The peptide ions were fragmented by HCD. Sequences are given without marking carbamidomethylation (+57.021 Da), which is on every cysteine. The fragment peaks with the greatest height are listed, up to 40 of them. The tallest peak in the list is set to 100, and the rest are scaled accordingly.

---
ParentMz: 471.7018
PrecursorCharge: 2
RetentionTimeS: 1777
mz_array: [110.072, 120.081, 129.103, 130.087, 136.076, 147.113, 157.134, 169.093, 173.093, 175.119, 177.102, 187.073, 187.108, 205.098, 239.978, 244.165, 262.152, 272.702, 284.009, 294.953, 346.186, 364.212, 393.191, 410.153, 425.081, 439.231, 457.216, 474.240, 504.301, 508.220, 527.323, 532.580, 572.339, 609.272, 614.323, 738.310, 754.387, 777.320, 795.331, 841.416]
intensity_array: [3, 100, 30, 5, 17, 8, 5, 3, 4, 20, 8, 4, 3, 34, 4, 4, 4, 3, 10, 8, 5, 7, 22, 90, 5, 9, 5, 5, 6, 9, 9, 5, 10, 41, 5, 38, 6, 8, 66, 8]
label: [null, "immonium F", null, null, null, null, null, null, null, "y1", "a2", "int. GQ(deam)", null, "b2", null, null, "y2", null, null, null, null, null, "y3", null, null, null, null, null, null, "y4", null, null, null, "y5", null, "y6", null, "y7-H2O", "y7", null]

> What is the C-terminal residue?
R = arginine.

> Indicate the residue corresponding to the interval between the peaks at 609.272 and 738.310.
A residue mass of 129.043, that of glutamine (Q) with deamidation, matches the observed gap of 129.038.

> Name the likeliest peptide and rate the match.
FGQ(deam)TDMSR - 0.99

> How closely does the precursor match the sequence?
m/z calculated: 471.7029. Resulting error: -2.4 ppm.

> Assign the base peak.
The peak at m/z 120.081 belongs to immonium F, i.e. the immonium ion of phenylalanine.

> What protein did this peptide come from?
C-reactive protein (CRP, P02741), residues 17 to 24.